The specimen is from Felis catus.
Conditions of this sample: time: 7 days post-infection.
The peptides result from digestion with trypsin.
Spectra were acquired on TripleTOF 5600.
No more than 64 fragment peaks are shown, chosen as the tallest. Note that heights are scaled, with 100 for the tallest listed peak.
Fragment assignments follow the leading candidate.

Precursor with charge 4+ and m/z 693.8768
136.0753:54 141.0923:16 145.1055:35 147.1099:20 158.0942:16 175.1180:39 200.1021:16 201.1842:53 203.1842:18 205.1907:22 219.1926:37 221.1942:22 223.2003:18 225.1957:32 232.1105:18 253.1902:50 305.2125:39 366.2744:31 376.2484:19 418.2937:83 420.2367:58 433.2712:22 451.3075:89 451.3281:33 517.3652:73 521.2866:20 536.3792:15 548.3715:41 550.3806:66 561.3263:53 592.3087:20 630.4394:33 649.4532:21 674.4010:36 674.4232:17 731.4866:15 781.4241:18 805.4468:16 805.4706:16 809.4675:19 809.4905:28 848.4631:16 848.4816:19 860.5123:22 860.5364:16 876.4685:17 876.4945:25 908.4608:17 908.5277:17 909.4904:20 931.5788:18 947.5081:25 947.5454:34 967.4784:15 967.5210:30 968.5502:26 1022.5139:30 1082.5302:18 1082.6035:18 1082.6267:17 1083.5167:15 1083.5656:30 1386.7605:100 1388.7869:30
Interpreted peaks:
m/z 550.3806: y2
m/z 649.4532: y3
m/z 809.4905: y4
m/z 418.2937: b1
m/z 517.3652: b2
m/z 630.4394: b3
m/z 731.4866: b4
m/z 860.5364: b5
m/z 931.5788: b6
m/z 1386.7605: parent 2+
m/z 136.0753: immonium Y
m/z 305.2125: cleaved tag
Ranking:
  [iTRAQ8plex]-LVLTEAQVGDEQNYVC[Carbamidomethyl]VVK[iTRAQ8plex] | 0.99
Calculated mass: 2771.4989 Da
Mass error: -7.5 ppm
Bonds covered: 9 of 18
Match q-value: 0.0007
Species: Felis catus